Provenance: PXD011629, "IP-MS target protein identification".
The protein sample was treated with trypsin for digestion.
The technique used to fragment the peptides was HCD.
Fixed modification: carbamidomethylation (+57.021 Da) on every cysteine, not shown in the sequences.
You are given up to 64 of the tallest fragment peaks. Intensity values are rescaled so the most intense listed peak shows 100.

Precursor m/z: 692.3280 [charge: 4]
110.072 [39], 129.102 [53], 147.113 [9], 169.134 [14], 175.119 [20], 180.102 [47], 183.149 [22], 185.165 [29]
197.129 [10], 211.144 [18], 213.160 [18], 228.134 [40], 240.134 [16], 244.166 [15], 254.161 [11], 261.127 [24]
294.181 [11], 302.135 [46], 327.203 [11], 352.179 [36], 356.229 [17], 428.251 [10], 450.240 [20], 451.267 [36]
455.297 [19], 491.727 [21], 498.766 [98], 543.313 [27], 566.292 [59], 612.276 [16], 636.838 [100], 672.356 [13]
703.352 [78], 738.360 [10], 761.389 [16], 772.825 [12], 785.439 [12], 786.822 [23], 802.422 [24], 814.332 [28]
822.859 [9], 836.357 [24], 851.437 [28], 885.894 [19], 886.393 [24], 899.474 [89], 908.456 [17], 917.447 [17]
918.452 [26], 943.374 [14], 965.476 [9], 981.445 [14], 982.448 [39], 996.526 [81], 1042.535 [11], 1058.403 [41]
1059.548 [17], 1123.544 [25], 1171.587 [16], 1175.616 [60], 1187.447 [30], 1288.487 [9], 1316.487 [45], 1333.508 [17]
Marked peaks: y1 175.119 | y3 451.267 | y4 566.292 | y5 703.352 | y5++ 352.179 | y6 802.422 | y7 899.474 | y7++ 450.240 | y8 996.526 | y8++ 498.766 | b2 254.161 | b5 612.276 | b7 814.332 | b8 943.374 | b9 1058.403 | b10 1187.447 | b11 1316.487 | b14++ 786.822 | b15++ 836.357 | b16++ 885.894 | a11 1288.487 | internal VP-CO 169.134 | internal VP 197.129 | internal GAV 228.134 | internal VPP 294.181 | internal GAVV 327.203 | internal KGAV 356.229 | immonium H 110.072 | b16++ iso1 886.393
Proposed peptides: {"RPNEDSDEDEEKGAVVPPVHDIYR": 0.99}
Molecular formula: C117H180N34O44 | Calculated mass: 2765.2893 Da | Matched intensity: 53% | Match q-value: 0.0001 | Protein's organism: Homo sapiens
Looks chimeric with: VIEEQLEPAVEK, charge 2, m/z 692.37; its peaks: y1 147.113 | b2 213.160 | y5 543.313 | y6 672.356 | y7 785.439 | y9 1042.535 | y10 1171.587